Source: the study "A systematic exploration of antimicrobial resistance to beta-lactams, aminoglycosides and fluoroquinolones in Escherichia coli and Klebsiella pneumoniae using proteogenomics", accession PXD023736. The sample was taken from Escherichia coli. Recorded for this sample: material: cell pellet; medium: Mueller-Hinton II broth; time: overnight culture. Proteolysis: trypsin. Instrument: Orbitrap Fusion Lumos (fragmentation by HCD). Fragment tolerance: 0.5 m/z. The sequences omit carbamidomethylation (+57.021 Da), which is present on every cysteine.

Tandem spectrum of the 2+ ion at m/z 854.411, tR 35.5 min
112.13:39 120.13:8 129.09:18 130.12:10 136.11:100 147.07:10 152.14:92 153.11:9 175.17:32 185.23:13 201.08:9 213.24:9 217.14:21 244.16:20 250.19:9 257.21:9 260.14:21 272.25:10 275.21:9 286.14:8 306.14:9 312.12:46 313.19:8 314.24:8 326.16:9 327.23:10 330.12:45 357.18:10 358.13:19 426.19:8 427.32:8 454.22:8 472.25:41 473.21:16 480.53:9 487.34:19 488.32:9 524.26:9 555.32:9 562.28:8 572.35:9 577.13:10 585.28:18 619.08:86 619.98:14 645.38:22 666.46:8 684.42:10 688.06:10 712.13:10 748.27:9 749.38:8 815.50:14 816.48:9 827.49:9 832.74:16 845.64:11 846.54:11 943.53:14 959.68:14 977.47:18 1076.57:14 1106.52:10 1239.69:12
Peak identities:
175.17  y1 +R
572.35  y4 +QIR
619.08  y9^2
112.13  b1 +[Gln->pyro-Glu]-Q
213.24  b2 +T
357.18  b4 +SG
472.25  b5 +D
585.28  b6 +L
426.19  y3-H2O
684.42  y5-NH3
815.50  y6-NH3
943.53  y7-NH3
454.22  b5-H2O
185.23  a2
272.25  a3
748.27  b7 or y12^2
845.64  parent-H2O^2
136.11  immonium Y
473.21  b5+i
816.48  y6-NH3+i
Top hit: [Gln->pyro-Glu]-QTSGDLYQMEQIRR
Conf.: very strong, 99%
Alternative assignments: nothing close
Monoisotopic mass: 1706.8046 Da
Bond coverage: 7 of 13
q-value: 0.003
Protein's organism: Escherichia coli
Observed mass: 1706.807 Da
Residues the ladder does not order: S3-G4, Y7-E10, Q11-R13